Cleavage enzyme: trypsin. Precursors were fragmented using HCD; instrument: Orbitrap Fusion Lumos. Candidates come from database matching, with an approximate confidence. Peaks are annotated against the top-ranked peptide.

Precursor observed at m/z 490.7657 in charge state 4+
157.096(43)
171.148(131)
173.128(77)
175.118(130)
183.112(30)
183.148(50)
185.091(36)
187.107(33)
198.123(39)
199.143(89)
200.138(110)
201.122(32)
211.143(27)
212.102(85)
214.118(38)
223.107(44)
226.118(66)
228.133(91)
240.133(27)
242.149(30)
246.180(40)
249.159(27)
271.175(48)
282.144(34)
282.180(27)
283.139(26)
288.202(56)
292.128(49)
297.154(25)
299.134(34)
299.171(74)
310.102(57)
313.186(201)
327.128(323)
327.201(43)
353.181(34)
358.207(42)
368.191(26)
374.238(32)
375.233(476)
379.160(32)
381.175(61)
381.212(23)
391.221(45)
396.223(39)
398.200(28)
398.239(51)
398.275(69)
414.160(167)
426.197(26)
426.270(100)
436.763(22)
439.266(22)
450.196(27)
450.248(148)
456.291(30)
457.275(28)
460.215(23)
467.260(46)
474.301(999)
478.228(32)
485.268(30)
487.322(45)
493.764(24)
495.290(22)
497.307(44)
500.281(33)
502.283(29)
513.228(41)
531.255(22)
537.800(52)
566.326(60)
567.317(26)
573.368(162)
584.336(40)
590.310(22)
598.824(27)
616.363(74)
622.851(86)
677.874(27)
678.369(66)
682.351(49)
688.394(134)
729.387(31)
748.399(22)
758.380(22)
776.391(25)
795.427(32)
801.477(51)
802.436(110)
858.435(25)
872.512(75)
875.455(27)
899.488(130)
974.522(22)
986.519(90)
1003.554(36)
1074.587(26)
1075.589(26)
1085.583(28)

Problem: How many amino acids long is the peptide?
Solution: It contains 18 residues.

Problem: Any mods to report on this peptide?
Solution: No, none to report.

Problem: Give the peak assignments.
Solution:
175.118: y1 +R
288.202: y2 +I
375.233: y3 +S
474.301: y4 +V
573.368: y5 +V
688.394: y6 +D
802.436: y7 +N
899.488: y8 +P
450.248: y8 2+
986.519: y9 +S
493.764: y9 2+
1085.583: y10 +V
199.143: b2 +VV
313.186: b3 +N
426.270: b4 +I
497.307: b5 +A
584.336: b6 +S
875.455: b8 +YQ
974.522: b9 +V
271.175: y2-NH3
358.207: y3-NH3
456.291: y4-H2O
457.275: y4-NH3
566.326: b6-H2O
729.387: b7-H2O
858.435: b8-NH3
171.148: a2
398.275: a4
157.096: internal-SP-CO
173.128: internal-SI-CO
183.112: internal-SI-H2O
185.091: internal-SP
187.107: internal-VS
200.138: internal-NI-CO
201.122: internal-SI
212.102: internal-PN
214.118: internal-VN
228.133: internal-NI
292.128: internal-YQ
299.134: internal-SPN
299.171: internal-NIA
327.128: internal-PND
327.201: internal-VNI
379.160: internal-SYQ
398.200: internal-VSPN
398.239: internal-VNIA
414.160: internal-SPND
426.197: internal-PNDV
450.196: internal-ASYQ
478.228: internal-SYQV

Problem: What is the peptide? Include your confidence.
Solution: VVNIASYQVSPNDVVSIR (prob. 0.99)

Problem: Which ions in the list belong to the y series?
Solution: y1, y2, y3, y4, y5, y6, y7, y8, y9 and y10.